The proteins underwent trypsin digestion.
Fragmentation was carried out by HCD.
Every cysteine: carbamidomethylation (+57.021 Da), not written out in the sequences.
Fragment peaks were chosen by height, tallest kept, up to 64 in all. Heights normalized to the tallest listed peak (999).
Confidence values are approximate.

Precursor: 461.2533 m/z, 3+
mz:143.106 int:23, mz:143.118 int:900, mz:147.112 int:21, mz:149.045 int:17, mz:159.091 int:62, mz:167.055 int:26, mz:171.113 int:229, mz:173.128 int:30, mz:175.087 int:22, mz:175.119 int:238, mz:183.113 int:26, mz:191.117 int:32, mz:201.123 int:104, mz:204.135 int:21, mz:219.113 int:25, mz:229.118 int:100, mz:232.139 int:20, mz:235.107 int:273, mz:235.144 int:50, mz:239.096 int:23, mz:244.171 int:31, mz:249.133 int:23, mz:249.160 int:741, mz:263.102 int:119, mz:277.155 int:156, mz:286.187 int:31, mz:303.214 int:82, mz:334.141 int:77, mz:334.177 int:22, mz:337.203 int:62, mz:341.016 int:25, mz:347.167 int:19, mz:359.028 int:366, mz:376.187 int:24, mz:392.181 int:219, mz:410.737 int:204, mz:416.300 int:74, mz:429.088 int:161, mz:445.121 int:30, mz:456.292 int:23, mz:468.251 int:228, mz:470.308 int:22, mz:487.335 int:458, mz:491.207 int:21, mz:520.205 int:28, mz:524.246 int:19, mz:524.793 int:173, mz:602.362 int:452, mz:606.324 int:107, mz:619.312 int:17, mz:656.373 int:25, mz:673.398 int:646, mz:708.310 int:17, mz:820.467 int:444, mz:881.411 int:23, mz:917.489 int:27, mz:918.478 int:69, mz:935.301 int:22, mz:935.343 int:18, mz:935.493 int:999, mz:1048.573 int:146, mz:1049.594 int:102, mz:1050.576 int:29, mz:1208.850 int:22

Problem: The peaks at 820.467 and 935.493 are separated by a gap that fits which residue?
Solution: The spacing of 115.026 matches aspartate (D), whose residue mass is 115.027.

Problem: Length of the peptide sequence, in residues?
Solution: Residues: 12.

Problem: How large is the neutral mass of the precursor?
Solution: By the relation M = (m/z − 1.00728) × 3, M is 1380.738 Da.

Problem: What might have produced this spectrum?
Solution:
1. AVYLDFADAIKR | 0.99

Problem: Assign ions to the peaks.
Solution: 143.12 (a2), 171.11 (b2), 175.12 (y1), 191.12 (int. FA-CO), 201.12 (int. LD-CO), 219.11 (int. FA), 229.12 (int. LD), 235.11 (int. DF-CO), 244.17 (y4^2), 249.16 (int. YL-CO), 263.10 (int. DF), 277.16 (int. YL), 286.19 (y2-NH3), 303.21 (y2), 334.14 (int. DFA), 334.18 (b3), 337.20 (y6^2), 376.19 (int. LDF), 392.18 (int. YLD), 410.74 (y7^2), 416.30 (y3), 468.25 (y8^2), 470.31 (y4-NH3), 487.34 (y4), 524.79 (y9^2), 602.36 (y5), 606.32 (y10^2), 656.37 (y6-NH3), 673.40 (y6), 820.47 (y7), 917.49 (y8-H2O), 935.49 (y8), 1048.57 (y9)

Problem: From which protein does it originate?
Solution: succinate dehydrogenase (sdhA, Q6MRQ0, Bdellovibrio bacteriovorus), residues 355 to 366.

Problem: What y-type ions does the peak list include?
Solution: y1, y2, y3, y4, y5, y6, y7, y8, y9 and y10.